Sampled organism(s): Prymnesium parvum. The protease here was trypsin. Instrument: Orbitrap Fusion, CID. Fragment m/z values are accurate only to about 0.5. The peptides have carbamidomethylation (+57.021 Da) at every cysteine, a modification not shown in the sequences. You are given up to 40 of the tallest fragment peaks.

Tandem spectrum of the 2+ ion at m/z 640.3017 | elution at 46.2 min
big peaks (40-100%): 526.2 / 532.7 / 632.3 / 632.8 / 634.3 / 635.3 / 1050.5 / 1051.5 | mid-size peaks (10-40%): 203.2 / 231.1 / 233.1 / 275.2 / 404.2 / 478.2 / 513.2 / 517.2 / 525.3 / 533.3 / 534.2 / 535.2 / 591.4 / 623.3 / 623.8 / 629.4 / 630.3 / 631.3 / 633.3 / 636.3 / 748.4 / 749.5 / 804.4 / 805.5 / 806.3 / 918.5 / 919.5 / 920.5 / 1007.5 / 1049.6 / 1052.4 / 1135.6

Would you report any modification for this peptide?
Negative.

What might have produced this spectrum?
1) VMMNGITEEQK - confident, 99%

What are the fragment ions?
a2 = 203.2; b2 = 231.1; y2 = 275.2; y3 = 404.2; y9²⁺ = 525.3; y4 or b5 = 533.3; b6-NH3 = 629.4; p-H2O²⁺ = 631.3; p-NH3²⁺ = 632.3; y5 = 634.3; y7 = 804.4; y8 = 918.5; y9 = 1049.6

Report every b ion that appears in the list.
b2.

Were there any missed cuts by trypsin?
Count: 0.

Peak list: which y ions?
y2, y3, y5, y7, y8 and y9.

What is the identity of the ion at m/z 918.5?
The ion y8 accounts for m/z 918.5: the last 8 residues (NGITEEQK), charge 1+.